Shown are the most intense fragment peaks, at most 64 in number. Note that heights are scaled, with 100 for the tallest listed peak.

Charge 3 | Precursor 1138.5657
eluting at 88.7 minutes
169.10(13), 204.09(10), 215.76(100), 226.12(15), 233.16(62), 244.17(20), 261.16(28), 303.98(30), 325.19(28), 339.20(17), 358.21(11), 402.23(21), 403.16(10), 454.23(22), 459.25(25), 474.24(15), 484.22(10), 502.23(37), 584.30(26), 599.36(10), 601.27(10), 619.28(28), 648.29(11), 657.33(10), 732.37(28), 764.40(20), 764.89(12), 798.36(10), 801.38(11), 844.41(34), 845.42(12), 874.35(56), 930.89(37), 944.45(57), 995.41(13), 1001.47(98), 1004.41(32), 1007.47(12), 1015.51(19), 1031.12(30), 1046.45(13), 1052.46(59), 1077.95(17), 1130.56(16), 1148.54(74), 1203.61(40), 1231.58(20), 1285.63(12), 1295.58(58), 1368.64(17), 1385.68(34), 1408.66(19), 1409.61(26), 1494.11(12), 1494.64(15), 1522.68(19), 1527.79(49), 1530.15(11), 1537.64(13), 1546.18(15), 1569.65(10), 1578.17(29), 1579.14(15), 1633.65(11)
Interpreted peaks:
y2	244.17
y5	584.30
y7	844.41
y8	1007.47
y10	1203.61
y13	1527.79
y13++	764.40
b12	1385.68
y11-H2O++	657.33
b12-NH3	1368.64
Candidate peptides:
  QQLQSPFEGQEIPM[Oxidation]TGVPVQPVYPYPQDPK | 0.60
Likely also present: LFPAGLDQTDM[Oxidation]HGDSEYNIM[Oxidation]FGPDIC[Carbamidomethyl]GPGTK (3+), giving b2 261.16, b3 358.21, y4 402.23, y5 459.25, b6 599.36, y6 619.28, y7 732.37, y9 944.45, y10 1001.47, y12 1295.58, y13 1408.66

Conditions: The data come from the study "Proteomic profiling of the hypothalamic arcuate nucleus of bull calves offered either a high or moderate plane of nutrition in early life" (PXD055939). The biological source of the sample is Bos taurus. Conditions of this sample: material: hypothalamic arcuate nucleus. Peptides were produced with trypsin as the protease. Which instrument and fragmentation? Q Exactive HF and HCD.